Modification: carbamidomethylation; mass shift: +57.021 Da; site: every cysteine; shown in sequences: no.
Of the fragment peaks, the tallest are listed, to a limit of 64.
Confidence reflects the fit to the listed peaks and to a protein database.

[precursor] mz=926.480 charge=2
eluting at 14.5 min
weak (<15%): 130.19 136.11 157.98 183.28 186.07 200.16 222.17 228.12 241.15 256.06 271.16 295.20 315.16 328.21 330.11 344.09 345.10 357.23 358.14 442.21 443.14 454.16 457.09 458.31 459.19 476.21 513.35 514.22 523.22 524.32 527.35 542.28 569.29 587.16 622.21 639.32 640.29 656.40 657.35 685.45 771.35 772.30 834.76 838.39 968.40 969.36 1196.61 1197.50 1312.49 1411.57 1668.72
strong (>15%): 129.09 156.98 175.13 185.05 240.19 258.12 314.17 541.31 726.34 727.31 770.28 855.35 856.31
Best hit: AIEKVDDLLESYMGIR (99%)
Molecular formula: C81H134N20O27S | Intensity explained: 46% | Backbone bonds with an ion: 11 of 15 | Observed mass: 1850.945 Da
Fragment ions:
156.98: a2
185.05: b2
726.34: y6
175.13: y1
855.35: y7
541.31: b5
770.28: y13++
314.17: b3
523.22: b5-H2O
968.40: y8
136.11: immonium Y
639.32: y5 or b6-NH3
771.35: b7
442.21: b4
542.28: b5 M+1
834.76: y14++
513.35: a5
459.19: y4-NH3
458.31: y4-H2O
345.10: y3
476.21: y4
838.39: y7-NH3
328.21: y3-NH3
772.30: b7 M+1
271.16: y2-NH3
622.21: y5-NH3

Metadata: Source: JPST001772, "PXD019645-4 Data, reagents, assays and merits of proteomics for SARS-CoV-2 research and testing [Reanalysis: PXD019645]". Spectral libraries for DIA and PRM assays of viral proteins were also generated. Cleaved with trypsin. Mass spectrometer used: Orbitrap Fusion Lumos. Fragment masses are of low resolution, good to about 0.5 m/z.